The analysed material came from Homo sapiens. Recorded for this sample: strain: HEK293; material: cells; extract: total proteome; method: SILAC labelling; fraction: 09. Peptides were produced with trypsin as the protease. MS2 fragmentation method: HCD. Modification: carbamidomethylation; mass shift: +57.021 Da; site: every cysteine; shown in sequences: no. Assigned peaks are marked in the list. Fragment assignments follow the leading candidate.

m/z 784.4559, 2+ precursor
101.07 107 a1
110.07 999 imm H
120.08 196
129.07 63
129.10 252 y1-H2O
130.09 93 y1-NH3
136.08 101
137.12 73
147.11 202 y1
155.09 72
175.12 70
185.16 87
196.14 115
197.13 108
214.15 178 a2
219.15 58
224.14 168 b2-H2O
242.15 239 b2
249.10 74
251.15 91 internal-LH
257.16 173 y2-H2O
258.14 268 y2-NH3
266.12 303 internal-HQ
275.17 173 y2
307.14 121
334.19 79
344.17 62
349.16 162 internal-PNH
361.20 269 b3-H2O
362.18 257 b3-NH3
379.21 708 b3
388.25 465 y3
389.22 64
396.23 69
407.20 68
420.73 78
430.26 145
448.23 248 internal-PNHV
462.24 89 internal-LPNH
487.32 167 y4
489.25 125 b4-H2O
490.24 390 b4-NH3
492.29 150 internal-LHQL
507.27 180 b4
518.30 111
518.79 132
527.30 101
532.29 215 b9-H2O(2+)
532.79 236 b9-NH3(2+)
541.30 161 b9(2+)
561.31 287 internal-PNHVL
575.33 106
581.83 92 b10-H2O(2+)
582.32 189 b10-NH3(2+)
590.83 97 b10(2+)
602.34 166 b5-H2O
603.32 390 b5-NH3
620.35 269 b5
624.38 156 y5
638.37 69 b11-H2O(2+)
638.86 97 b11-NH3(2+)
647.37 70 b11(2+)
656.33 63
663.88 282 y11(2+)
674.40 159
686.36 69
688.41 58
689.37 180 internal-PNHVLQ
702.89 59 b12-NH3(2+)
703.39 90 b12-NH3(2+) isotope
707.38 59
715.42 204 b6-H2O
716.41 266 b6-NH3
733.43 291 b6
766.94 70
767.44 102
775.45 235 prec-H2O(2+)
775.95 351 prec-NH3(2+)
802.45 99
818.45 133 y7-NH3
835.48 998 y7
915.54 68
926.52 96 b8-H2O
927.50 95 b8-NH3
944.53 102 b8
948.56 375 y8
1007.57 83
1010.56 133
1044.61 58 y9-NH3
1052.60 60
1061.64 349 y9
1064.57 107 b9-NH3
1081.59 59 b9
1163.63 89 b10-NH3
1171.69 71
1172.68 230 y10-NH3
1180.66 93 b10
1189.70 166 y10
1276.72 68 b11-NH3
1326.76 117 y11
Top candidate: QLHQLLPNHVLQK
Reliability: 0.99
Alternative assignments: none close
Elemental formula: C71H118N22O18
Precursor error: -1.4 ppm
Source protein: Poly(A) polymerase alpha (PAPOLA, P51003)
Protein positions: 492-504
Taxon: Homo sapiens
Order not fixed by the main ion series: Q1-L2, P7-N8